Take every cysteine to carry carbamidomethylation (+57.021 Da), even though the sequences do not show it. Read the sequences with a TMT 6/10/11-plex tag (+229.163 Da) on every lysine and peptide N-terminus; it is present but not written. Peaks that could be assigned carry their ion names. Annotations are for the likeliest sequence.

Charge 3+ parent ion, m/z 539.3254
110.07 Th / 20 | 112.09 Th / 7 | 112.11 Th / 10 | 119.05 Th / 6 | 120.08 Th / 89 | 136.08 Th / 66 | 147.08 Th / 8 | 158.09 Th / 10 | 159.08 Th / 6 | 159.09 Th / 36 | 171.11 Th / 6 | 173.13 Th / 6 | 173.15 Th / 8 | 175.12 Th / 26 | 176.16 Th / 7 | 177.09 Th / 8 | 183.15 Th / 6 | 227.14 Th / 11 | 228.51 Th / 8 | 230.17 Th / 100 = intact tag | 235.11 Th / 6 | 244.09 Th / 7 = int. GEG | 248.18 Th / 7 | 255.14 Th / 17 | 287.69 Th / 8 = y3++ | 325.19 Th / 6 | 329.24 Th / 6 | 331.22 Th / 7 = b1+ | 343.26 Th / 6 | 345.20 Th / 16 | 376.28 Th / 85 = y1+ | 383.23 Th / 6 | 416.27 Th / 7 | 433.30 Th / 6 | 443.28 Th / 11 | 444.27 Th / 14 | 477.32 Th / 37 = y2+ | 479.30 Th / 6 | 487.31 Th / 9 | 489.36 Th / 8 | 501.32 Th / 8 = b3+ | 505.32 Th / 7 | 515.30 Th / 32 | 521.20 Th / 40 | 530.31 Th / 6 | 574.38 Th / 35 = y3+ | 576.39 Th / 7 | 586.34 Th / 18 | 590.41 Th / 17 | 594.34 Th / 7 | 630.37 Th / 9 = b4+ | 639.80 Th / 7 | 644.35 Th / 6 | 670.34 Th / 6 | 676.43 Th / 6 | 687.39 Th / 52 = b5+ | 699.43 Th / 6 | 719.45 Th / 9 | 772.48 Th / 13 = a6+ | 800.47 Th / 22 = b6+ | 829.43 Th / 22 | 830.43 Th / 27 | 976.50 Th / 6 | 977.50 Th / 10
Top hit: TLGEGILEPTK (99%)
Formula: C67[13C]8H128N14[15N]2O22
Mass error: -3.4 ppm
Matched intensity: 35%
Taxon: Saccharomyces cerevisiae
Residues the ladder does not order: L2-G3, L7-E8

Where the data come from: Taxon: Saccharomyces cerevisiae. The sample: strain: BY4743 (diploid); material: isolated nuclei. Proteolysis: trypsin. The mass spectrometer was Q Exactive.